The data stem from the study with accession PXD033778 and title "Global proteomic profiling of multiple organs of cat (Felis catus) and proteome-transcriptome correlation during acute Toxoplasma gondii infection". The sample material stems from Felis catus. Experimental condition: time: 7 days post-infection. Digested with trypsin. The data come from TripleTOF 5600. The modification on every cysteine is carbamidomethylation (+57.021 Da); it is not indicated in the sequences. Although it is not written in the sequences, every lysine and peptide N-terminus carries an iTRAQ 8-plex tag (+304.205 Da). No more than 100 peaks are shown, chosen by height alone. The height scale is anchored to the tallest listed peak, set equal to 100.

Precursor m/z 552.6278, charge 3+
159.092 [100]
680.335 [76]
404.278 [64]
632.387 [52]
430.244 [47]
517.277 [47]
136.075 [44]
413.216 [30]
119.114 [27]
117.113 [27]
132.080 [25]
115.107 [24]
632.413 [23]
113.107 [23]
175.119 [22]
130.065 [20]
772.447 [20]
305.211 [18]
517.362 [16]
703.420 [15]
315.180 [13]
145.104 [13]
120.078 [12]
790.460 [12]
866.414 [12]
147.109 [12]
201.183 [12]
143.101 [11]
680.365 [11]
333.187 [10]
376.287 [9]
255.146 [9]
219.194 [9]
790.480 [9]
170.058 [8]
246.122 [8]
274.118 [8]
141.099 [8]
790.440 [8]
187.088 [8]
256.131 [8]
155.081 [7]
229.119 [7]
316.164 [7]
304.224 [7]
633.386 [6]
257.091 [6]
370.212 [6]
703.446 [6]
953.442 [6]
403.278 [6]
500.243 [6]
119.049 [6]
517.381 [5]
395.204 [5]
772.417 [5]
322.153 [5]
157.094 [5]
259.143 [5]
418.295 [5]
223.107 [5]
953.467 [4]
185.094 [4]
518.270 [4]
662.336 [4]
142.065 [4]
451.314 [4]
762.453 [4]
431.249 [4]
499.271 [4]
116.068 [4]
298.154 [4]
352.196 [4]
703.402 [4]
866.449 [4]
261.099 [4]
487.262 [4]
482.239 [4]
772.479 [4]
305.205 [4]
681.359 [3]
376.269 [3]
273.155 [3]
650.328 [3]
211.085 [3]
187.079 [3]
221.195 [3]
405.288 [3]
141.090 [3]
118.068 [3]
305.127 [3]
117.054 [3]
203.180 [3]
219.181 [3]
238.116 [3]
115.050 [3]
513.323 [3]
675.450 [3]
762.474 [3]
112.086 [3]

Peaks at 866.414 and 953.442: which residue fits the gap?
The separation is 87.028, consistent with serine (S) at residue mass 87.032.

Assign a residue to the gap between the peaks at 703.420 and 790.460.
A gap of 87.040 fits serine (S), residue mass 87.032.

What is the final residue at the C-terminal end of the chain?
Arginine, i.e. R.

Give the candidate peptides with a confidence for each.
VLDASWYSPGTR - 99%

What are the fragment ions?
159.092: immonium W, 680.335: y6, 404.278: b1, 632.387: b3, 430.244: y4, 517.277: y5, 136.075: immonium Y, 413.216: y4-NH3, 119.114: reporter, 117.113: reporter, 115.107: reporter, 113.107: reporter, 175.119: y1, 772.447: b5-H2O, 305.211: cleaved tag, 517.362: b2, 703.420: b4, 315.180: y3-H2O, 790.460: b5, 866.414: y7, 333.187: y3, 376.287: a1, 246.122: int(SW-CO), 274.118: int(SW), 256.131: int(PGT), 155.081: int(PG), 229.119: int(LD), 316.164: y3-NH3, 633.386: b3 M+1, 953.442: y8, 500.243: y5-NH3, 259.143: y5++, 662.336: y6-H2O, 431.249: y4 M+1, 499.271: y5-H2O, 238.116: int(PGT-H2O), 112.086: immonium R-NH3